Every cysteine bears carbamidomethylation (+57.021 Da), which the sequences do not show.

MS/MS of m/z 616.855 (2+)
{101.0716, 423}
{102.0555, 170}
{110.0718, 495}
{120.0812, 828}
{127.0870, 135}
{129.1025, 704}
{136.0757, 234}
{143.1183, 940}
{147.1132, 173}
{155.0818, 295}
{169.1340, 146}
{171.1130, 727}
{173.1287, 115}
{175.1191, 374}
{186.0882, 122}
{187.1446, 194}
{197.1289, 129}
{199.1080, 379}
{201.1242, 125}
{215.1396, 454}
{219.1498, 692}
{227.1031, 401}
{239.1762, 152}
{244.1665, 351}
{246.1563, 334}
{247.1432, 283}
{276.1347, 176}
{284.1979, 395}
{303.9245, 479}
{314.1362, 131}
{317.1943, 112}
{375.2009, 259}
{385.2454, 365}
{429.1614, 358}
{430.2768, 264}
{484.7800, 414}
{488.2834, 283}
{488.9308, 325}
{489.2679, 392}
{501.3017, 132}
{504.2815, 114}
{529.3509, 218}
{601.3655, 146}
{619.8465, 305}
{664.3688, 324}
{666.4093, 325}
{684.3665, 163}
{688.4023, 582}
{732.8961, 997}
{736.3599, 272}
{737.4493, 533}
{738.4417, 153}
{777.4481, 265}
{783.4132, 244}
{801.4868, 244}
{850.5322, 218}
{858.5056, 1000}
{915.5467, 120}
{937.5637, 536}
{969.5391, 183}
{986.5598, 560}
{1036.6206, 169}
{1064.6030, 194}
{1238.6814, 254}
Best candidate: VFQGLSLLEAR
Certainty: 0.99
Mods: none | Explained intensity: 31% | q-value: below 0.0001 | Protein match: GrpE protein homolog 2, mitochondrial (Grpel2, O88396) | Residues: 142-152 | Taxon: Mus musculus | Measured neutral mass: 1231.695 Da | Order not shown by the fragments: V1-F2
Fragment assignments: {"b8": 858.5056, "immonium F": 120.0812, "a2": 219.1498, "y6": 688.4023, "y9": 986.5598, "immonium Q": 101.0716, "y9-18^2": 484.7800, "y1": 175.1191, "y2": 246.1563, "b2": 247.1432, "y4": 488.2834, "b3": 375.2009, "y7": 801.4868, "b9-18": 969.5391, "immonium E": 102.0555, "y5": 601.3655}
Probably mixed in: GLLTPESDVSIAHVLAAR, 3+, precursor 617.01. Ions: b2 171.1130, b3 284.1979, y3 317.1943, b4 385.2454, y4 430.2768, y9 937.5637, y10 1036.6206, y12 1238.6814

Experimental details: Source species: Mus musculus. Sample conditions: genotype: wild type; health: healthy. Enzymatic digestion was performed using trypsin. Fragment spectra were generated by HCD and measured on Q Exactive HF-X.